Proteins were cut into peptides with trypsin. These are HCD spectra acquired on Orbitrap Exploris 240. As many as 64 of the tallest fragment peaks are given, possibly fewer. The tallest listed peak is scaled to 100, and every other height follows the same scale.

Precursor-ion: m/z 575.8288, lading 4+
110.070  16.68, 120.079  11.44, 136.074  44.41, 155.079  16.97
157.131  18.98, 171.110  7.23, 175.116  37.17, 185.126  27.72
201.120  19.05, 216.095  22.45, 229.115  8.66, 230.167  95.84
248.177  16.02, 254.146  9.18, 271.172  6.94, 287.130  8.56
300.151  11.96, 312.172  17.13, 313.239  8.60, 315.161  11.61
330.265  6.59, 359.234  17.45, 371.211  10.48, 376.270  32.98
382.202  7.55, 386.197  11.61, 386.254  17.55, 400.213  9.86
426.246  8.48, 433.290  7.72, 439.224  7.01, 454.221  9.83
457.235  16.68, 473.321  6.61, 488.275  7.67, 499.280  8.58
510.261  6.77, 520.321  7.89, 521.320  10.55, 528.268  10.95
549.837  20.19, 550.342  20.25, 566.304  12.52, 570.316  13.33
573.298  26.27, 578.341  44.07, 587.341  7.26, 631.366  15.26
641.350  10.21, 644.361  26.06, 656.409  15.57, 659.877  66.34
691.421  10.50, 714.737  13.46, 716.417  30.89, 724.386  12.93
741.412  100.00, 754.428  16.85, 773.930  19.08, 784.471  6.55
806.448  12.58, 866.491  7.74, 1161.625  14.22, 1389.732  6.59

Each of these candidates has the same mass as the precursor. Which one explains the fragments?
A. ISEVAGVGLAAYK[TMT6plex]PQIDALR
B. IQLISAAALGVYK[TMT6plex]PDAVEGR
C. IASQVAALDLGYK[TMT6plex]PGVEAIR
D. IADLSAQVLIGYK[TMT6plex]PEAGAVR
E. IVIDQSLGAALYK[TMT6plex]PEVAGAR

Select C (IASQVAALDLGYK[TMT6plex]PGVEAIR).

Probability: 99%
Marked peaks:
136.07 Y immonium
155.08 int(PG)
157.13 a2
171.11 int(VA)
175.12 y1
185.13 b2
201.12 int(LD-CO)
216.10 int(SQ)
229.12 int(LD)
230.17 whole tag
254.15 b3-H2O
271.17 y2-NH3
287.13 int(ASQ)
300.15 int(ALD)
315.16 int(SQV)
359.23 y3
371.21 y7^2+
382.20 b4-H2O
386.20 int(ASQV)
400.21 b4
454.22 int(PGVEA)
488.28 y4
499.28 b5
521.32 int(YK[TMT6plex])
549.84 y8^2+
550.34 y8^2+ isotope
570.32 b6
578.34 int(GYK[TMT6plex])
587.34 y5
631.37 y9^2+
641.35 b7
644.36 y6
659.88 y10^2+
691.42 int(LGYK[TMT6plex])
716.42 y11^2+
724.39 y7-NH3
741.41 y7
754.43 b8
773.93 y12^2+